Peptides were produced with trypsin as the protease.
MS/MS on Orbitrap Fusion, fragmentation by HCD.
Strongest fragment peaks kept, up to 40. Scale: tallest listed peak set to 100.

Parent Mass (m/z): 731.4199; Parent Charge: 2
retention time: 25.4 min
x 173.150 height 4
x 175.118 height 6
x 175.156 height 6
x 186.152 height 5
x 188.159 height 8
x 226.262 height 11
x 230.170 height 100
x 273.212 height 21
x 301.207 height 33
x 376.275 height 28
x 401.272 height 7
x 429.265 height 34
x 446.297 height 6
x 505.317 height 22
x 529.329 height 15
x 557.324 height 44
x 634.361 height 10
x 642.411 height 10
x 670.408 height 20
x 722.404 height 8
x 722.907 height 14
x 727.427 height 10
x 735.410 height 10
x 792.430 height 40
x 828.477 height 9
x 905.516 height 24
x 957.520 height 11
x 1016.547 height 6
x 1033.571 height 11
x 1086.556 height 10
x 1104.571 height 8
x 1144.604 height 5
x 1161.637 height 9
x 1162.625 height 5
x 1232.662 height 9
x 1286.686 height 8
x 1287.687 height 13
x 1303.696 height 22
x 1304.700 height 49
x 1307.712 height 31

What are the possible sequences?
  (+229.16)-AQQLGTEEK(+229.16): confident

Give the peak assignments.
230.170 tag ion | 273.212 a(1) | 301.207 b(1) | 376.275 y(1) | 401.272 a(2) | 429.265 b(2) | 505.317 y(2) | 529.329 a(3) | 557.324 b(3) | 634.361 y(3) | 642.411 a(4) | 670.408 b(4) | 722.907 parent-NH3²⁺ | 727.427 b(5) | 735.410 y(4) | 792.430 y(5) | 828.477 b(6) | 905.516 y(6) | 957.520 b(7) | 1016.547 y(7)-NH3 | 1033.571 y(7) | 1086.556 b(8) | 1144.604 y(8)-NH3 | 1161.637 y(8)

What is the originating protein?
Rho GTPase-activating protein 11A (ARHGAP11A, Q6P4F7), residues 144 to 152 (not unique: other genes encoding it, 1).

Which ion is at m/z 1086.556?
The annotation at m/z 1086.556 is b(8), which stands for the first 8 residues (AQQLGTEE), charge 1+.